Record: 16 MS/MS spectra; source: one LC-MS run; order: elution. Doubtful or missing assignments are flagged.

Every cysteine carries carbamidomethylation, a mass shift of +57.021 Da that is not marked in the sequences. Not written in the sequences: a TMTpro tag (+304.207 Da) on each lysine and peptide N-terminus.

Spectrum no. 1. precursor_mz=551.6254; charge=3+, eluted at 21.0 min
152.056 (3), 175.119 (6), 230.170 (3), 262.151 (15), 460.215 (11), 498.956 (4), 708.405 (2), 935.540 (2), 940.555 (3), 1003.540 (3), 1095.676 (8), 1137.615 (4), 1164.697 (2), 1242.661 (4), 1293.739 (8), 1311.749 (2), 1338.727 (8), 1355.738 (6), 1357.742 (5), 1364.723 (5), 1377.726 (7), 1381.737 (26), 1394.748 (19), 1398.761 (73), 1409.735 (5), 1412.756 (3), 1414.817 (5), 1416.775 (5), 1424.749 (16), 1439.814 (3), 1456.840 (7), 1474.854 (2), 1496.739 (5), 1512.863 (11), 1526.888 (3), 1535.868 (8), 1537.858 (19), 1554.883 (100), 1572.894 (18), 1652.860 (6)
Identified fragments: 175.119 is y1, 262.151 is y2, 460.215 is y4-H3PO4, 1095.676 is b4, 1164.697 is b5-H3PO4, 1293.739 is b6-H3PO4, 1652.860 is parent
Matches:
- KSRDS(ph)ESR | likely, 80%
- KSRDSES(ph)R | long shot, 5%
Source protein: Scaffold attachment factor B1 (Safb, D3YXK2); Species: Mus musculus

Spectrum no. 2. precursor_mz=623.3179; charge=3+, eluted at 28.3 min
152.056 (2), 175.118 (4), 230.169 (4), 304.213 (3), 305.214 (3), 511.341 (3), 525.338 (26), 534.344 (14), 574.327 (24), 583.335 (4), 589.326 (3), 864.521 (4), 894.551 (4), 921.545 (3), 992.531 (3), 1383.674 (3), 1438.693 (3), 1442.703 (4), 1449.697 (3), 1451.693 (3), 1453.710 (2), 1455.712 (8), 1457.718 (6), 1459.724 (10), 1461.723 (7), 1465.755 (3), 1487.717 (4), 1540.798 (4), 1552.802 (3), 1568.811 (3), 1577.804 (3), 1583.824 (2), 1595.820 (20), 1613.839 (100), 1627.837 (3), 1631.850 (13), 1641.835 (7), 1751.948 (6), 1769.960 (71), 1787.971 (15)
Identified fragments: 175.118 is y1, 304.213 is y2^2, 305.214 is intact tag, 589.326 is b3-H3PO4, 864.521 is y4
Matches:
- SQS(ph)TSEQEKR | long shot, 30%
- S(ph)QSTSEQEKR | long shot, 25%
- SQSTS(ph)EQEKR | long shot, 25%
- SQST(ph)SEQEKR | long shot, 10%
Source protein: Breakpoint cluster region protein (Bcr, Q6PAJ1); Species: Mus musculus

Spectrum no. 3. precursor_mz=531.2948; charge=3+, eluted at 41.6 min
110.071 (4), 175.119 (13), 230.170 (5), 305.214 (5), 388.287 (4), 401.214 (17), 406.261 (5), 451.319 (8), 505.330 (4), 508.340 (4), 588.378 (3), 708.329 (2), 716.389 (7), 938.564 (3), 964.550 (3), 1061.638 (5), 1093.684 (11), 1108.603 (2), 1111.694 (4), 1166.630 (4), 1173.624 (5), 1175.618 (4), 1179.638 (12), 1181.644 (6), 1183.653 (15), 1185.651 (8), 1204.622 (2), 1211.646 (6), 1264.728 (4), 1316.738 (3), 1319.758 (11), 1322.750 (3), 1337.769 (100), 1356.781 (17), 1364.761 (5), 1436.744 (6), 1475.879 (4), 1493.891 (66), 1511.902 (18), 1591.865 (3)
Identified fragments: 175.119 is y1, 305.214 is intact tag, 401.214 is y3, 406.261 is b1, 505.330 is b2, 1093.684 is b5-H3PO4, 1319.758 is b7-H3PO4, 1591.865 is parent
Matches:
- TVSKS(ph)PER | likely, 80%
- TVS(ph)KSPER | long shot, 5%
Source protein: AT-rich interactive domain-containing protein 4B (Arid4b, A2CG63); Species: Mus musculus

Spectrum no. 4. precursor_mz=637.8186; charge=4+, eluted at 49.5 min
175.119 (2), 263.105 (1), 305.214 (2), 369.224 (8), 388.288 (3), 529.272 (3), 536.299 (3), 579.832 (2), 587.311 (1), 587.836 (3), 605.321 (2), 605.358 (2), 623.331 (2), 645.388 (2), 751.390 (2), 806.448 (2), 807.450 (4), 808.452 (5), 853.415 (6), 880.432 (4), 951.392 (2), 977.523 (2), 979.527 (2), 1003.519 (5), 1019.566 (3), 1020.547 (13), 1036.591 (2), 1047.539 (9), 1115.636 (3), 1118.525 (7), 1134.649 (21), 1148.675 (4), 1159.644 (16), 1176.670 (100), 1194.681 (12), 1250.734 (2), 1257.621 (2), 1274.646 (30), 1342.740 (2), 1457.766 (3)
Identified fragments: 175.119 is y1, 305.214 is intact tag, 529.272 is y4, 536.299 is b3, 605.321 is b4-H2O, 623.331 is b4, 751.390 is b5, 853.415 is y8-H3PO4, 880.432 is b6, 951.392 is y8, 1342.740 is y10-H3PO4, 1457.766 is y11-H3PO4
Matches:
- SGSSQELDGKPSAS(ph)PQER | likely, 80%
- SGSSQELDGKPS(ph)ASPQER | long shot, 10%
Source protein: Serine/arginine repetitive matrix protein 2 (Srrm2, Q8BTI8); Species: Mus musculus

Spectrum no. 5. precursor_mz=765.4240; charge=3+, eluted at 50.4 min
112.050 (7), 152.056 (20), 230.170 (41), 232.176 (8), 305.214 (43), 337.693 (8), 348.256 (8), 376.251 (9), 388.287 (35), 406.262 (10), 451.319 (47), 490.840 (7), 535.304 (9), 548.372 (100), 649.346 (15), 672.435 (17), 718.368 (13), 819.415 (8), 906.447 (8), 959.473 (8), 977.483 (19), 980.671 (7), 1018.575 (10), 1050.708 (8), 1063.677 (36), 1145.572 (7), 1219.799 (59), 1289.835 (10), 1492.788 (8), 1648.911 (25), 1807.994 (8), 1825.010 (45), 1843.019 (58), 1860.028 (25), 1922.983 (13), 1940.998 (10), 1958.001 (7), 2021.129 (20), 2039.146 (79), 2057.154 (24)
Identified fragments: 305.214 is intact tag, 406.262 is b1, 451.319 is y1, 490.840 is y3^2, 535.304 is b2, 548.372 is y2, 649.346 is b3, 672.435 is internal PAAK, 718.368 is b4-H3PO4, 819.415 is b5-H3PO4, 906.447 is b6-H3PO4, 977.483 is b7-H3PO4, 980.671 is y3, 1145.572 is b9-H3PO4, 1219.799 is y6, 1648.911 is b11-H3PO4
Matches:
- TENS(ph)TSAPAAKPK | likely, 75%
- TENSTS(ph)APAAKPK | long shot, 10%
- TENST(ph)SAPAAKPK | long shot, 10%

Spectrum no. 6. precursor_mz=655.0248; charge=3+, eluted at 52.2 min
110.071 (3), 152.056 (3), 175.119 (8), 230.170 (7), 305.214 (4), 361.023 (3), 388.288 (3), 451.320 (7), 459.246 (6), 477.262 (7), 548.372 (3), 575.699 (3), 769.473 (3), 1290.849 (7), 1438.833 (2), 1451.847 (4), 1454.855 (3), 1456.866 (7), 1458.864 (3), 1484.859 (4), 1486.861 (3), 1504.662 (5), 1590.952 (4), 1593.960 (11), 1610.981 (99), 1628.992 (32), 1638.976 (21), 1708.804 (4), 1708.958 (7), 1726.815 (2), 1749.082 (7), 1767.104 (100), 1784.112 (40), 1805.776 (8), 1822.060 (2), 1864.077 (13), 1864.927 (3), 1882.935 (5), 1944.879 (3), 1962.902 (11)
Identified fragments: 175.119 is y1, 305.214 is intact tag, 459.246 is b2-H2O, 477.262 is b2
Matches:
- GDIKS(ph)KS(ph)R | very likely, 85%
- GDLKS(ph)KS(ph)R | long shot, 5%
Chemical formula: C60[13C]21H144N16[15N]6O28P2

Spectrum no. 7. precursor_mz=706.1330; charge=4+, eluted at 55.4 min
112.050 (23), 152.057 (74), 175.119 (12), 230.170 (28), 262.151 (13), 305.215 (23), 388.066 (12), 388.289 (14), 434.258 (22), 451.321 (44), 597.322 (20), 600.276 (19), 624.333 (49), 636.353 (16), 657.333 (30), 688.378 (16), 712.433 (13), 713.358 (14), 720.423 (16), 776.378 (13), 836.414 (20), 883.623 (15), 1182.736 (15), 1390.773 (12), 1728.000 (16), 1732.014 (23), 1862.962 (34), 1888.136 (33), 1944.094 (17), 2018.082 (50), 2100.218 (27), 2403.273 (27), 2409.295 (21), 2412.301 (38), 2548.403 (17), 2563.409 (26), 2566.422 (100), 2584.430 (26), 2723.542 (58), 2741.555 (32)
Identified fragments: 305.215 is intact tag, 451.321 is y1, 624.333 is b3-H3PO4, 836.414 is b5-H3PO4, 883.623 is y2, 1182.736 is y5, 1888.136 is y9, 2100.218 is y11
Matches:
- SYS(ph)PDGKESPSDKK | likely, 80%
- S(ph)YSPDGKESPSDKK | long shot, 5%

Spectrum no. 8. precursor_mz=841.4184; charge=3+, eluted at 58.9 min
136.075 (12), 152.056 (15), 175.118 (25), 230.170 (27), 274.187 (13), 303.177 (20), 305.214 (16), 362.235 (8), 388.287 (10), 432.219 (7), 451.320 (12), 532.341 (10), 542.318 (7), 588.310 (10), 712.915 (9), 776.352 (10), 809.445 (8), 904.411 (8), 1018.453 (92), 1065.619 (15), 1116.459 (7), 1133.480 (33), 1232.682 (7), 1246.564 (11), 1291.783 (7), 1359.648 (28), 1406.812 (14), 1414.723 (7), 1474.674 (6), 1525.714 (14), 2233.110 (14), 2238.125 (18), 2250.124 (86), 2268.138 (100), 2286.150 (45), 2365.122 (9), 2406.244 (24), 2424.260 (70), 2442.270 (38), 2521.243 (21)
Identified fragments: 175.118 is y1, 303.177 is y2, 305.214 is intact tag, 362.235 is b1, 432.219 is y3, 776.352 is y6, 904.411 is y7, 1018.453 is y8, 1065.619 is b5-H3PO4, 1116.459 is y9-NH3, 1133.480 is y9, 1246.564 is y10, 1291.783 is b7-H3PO4, 1359.648 is y11, 1406.812 is b8-H3PO4, 1474.674 is y12
Matches:
- GS(ph)SKDLLDNQSQEEQR | toss-up, 60%
- GSS(ph)KDLLDNQSQEEQR | toss-up, 40%
Source protein: Eukaryotic translation initiation factor 4 gamma 3 (Eif4g3, Q80XI3); Species: Mus musculus

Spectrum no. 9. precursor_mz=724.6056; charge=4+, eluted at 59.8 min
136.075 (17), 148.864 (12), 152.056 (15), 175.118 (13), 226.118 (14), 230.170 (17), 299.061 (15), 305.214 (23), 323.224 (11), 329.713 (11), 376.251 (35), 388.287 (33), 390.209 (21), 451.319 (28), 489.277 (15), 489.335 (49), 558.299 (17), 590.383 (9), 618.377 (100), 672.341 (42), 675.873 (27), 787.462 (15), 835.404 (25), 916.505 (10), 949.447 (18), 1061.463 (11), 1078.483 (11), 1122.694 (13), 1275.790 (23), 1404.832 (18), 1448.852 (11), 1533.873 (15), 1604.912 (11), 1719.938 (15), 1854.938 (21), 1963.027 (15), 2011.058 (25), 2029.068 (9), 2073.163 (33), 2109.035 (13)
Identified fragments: 136.075 is Y immonium, 175.118 is y1, 226.118 is internal PQ, 305.214 is intact tag, 376.251 is b1, 390.209 is y3, 489.277 is y4, 489.335 is b2, 558.299 is y5-H3PO4, 590.383 is a3, 618.377 is b3, 672.341 is y6-H3PO4, 787.462 is internal EPQK, 835.404 is y7-H3PO4, 916.505 is internal PQKEE, 949.447 is y8-H3PO4, 1078.483 is y9-H3PO4, 1275.790 is b6, 1404.832 is b7, 1533.873 is b8, 1604.912 is b9, 1719.938 is b10, 1963.027 is b12
Matches:
- AIEPQKEEADENYNS(ph)VNTR | near certain, 99%
Chemical formula: C107[13C]14H194N29[15N]4O46P; Source protein: Syntaxin-4 (Stx4, P70452); Species: Mus musculus

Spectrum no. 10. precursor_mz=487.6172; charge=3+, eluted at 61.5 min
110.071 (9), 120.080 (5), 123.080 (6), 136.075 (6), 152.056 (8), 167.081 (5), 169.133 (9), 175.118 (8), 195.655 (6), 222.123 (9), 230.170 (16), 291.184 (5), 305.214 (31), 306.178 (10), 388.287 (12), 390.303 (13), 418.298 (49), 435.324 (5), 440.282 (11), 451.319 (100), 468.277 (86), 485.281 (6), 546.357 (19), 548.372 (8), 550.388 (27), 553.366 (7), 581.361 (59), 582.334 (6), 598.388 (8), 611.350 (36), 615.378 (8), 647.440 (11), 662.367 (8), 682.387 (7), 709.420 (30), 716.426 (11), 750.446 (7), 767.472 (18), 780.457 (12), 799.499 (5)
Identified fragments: 305.214 is intact tag, 390.303 is a1, 418.298 is b1, 451.319 is y1, 546.357 is b2, 550.388 is y2, 615.378 is b3-H2O, 647.440 is y3, 716.426 is b4-H3PO4
Matches:
- IQST(ph)PVK | likely, 70%
- IQS(ph)TPVK | long shot, 30%
Source protein: Ras-related protein Rab-1A (Rab1a, P62821); Species: Mus musculus

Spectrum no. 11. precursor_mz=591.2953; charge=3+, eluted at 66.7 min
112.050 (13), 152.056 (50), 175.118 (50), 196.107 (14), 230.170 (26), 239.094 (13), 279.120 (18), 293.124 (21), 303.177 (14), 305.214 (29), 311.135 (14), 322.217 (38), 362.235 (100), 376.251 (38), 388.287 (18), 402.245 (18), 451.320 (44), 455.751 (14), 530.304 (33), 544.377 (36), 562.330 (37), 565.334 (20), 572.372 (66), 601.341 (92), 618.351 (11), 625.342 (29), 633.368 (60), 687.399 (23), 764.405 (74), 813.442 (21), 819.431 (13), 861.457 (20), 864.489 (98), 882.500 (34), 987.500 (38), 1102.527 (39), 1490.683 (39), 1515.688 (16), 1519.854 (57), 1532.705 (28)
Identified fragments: 175.118 is y1, 303.177 is y2, 305.214 is intact tag, 362.235 is b1, 402.245 is y3, 530.304 is y4, 544.377 is a3, 572.372 is b3, 601.341 is y5, 687.399 is b4, 764.405 is y6, 813.442 is b6-H3PO4, 861.457 is y7, 987.500 is y9-H3PO4, 1102.527 is y10-H3PO4
Matches:
- GPLDGS(ph)PYAQVQR | near certain, 99%
Chemical formula: C68[13C]7H120N19[15N]2O26P; Source protein: Tensin-2 (Tns2, Q8CGB6); Species: Mus musculus

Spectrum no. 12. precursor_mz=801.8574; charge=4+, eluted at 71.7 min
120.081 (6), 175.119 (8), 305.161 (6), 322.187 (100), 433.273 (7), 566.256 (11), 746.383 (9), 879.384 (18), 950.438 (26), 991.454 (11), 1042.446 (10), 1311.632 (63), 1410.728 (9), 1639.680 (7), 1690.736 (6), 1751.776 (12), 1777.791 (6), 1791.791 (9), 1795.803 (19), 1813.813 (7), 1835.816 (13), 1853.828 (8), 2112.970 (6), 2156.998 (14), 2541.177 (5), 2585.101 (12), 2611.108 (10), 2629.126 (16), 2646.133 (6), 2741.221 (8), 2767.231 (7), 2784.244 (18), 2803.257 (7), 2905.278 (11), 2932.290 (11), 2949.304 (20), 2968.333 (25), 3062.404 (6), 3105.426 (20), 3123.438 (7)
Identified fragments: 120.081 is F immonium, 175.119 is y1, 305.161 is y2-NH3, 322.187 is y2, 433.273 is b1, 566.256 is y4, 879.384 is y7, 950.438 is b6, 1042.446 is y8, 1311.632 is y10, 1795.803 is b13-H3PO4, 1853.828 is y15-H3PO4, 2156.998 is y17-H3PO4, 2541.177 is b19-H3PO4
Matches:
- QASDEDFRTS(ph)QEDLRYPTDEDFR | toss-up, 60%
- QASDEDFRT(ph)SQEDLRYPTDEDFR | long shot, 30%
Source protein: RNA-binding protein 12B-A (Rbm12b1, Q80YR9); Species: Mus musculus

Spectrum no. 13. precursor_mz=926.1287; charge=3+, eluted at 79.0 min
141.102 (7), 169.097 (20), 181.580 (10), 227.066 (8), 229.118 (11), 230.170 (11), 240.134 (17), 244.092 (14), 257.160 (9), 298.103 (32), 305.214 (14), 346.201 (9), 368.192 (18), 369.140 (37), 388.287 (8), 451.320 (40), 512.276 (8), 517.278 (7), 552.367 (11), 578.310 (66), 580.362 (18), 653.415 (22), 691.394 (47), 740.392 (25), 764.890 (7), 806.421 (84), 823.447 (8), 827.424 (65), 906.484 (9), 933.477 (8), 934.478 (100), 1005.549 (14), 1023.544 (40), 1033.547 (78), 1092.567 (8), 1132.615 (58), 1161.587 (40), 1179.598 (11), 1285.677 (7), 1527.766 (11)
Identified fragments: 141.102 is internal PA-CO, 169.097 is internal PA, 229.118 is internal ID, 240.134 is internal PAA, 244.092 is internal DQ, 305.214 is intact tag, 368.192 is internal PAAQ, 451.320 is y1, 512.276 is y6^2, 578.310 is b3, 580.362 is y2, 691.394 is b4, 740.392 is y3, 806.421 is b5, 827.424 is y4, 906.484 is a6, 934.478 is b6, 1005.549 is a7, 1023.544 is y6, 1033.547 is b7, 1092.567 is y7-H3PO4, 1132.615 is b8, 1179.598 is y8-H3PO4
Matches:
- GSEIDQVVPAAQSS(ph)PVSCEK | very likely, 90%
- GSEIDQVVPAAQS(ph)SPVSCEK | long shot, 10%
Chemical formula: C102[13C]14H193N26[15N]4O43PS; Source protein: Ubiquitin carboxyl-terminal hydrolase 1 (Usp1, Q8BJQ2); Species: Mus musculus

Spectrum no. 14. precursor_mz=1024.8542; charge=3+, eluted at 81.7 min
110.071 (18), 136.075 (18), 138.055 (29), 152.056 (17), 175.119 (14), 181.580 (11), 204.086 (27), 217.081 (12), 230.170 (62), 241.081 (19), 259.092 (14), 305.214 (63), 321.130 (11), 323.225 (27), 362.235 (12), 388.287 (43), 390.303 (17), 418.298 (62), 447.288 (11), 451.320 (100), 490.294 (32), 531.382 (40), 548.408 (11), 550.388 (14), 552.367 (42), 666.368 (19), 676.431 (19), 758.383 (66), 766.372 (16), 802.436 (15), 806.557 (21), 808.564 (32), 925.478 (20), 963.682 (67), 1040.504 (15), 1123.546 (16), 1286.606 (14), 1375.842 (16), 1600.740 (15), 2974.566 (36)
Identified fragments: 136.075 is Y immonium, 305.214 is intact tag, 390.303 is a1, 418.298 is b1, 451.320 is y1, 531.382 is b2, 552.367 is y2, 925.478 is y5, 963.682 is b3, 1040.504 is y6, 1123.546 is y7-H3PO4, 1286.606 is y8-H3PO4, 1375.842 is b7
Matches:
- LLKPGEEPSEYT(ph)DEEDTK | very likely, 95%
- LLKPGEEPS(ph)EYTDEEDTK | long shot, 5%
Chemical formula: C113[13C]21H214N23[15N]6O49P; Source protein: Membrane-associated progesterone receptor component 2 (Pgrmc2, Q80UU9); Species: Mus musculus

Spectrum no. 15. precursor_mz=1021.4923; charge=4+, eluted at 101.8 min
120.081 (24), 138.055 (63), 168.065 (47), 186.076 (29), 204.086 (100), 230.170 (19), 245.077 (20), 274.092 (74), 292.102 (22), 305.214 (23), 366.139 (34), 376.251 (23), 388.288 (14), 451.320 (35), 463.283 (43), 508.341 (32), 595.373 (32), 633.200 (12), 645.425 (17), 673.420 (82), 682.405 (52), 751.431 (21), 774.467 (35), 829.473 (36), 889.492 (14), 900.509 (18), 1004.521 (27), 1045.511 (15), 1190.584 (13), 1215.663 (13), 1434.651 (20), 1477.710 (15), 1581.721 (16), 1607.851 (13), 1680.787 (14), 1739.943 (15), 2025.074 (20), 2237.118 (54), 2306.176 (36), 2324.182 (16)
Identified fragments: 120.081 is F immonium, 245.077 is internal ED, 305.214 is intact tag, 376.251 is b1, 451.320 is y1, 463.283 is b2, 508.341 is y2, 595.373 is y3, 645.425 is a4, 673.420 is b4, 682.405 is y4, 774.467 is b5, 829.473 is y5, 900.509 is y6, 1004.521 is y13-NH3^2, 1739.943 is y10, 2025.074 is y13, 2306.176 is y16-H3PO4
Matches:
- ASPITNDGEDEFVPS(ph)DGLDKDEYAFSSGK | likely, 75%
- ASPIT(ph)NDGEDEFVPSDGLDKDEYAFSSGK | long shot, 10%
Source protein: DNA topoisomerase 2-beta (Top2b, Q64511); Species: Mus musculus

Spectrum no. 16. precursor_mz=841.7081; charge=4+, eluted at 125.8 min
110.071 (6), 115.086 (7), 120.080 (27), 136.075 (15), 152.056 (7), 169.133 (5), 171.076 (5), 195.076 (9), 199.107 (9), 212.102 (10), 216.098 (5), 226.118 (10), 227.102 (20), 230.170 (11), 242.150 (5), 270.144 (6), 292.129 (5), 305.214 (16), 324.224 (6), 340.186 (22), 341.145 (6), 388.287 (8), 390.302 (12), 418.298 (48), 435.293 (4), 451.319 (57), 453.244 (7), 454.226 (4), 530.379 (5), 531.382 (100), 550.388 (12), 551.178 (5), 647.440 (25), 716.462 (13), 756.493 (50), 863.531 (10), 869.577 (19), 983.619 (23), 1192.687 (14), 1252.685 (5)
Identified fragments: 120.080 is F immonium, 136.075 is Y immonium, 199.107 is internal PE-CO, 212.102 is internal NP, 216.098 is internal SQ, 226.118 is internal PQ, 227.102 is internal PE, 242.150 is internal QI, 292.129 is internal YQ, 305.214 is intact tag, 324.224 is y3^2, 340.186 is internal PEL, 341.145 is internal NPE, 390.302 is a1, 418.298 is b1, 451.319 is y1, 453.244 is internal PQIN, 454.226 is internal INPE, 531.382 is b2, 550.388 is y2, 647.440 is y3, 716.462 is y4-H3PO4, 756.493 is b4, 863.531 is y5-H3PO4, 869.577 is b5, 983.619 is b6, 1192.687 is b8-NH3, 1252.685 is y9-H3PO4
Matches:
- ILPQINPELLYQTSVSSQSFS(ph)PVK | very likely, 90%
Chemical formula: C138[13C]14H246N31[15N]4O47P; Source protein: MORC family CW-type zinc finger protein 3 (Morc3, F7BJB9); Species: Mus musculus

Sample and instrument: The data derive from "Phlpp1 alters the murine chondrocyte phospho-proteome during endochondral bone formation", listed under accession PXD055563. The specimen is from Mus musculus. Recorded for this sample: material: chondrocytes; extract: phosphopeptide enriched (Fe-NTA); fraction: 02. Peptides were produced with trypsin as the protease. Data were collected on Orbitrap Fusion Lumos.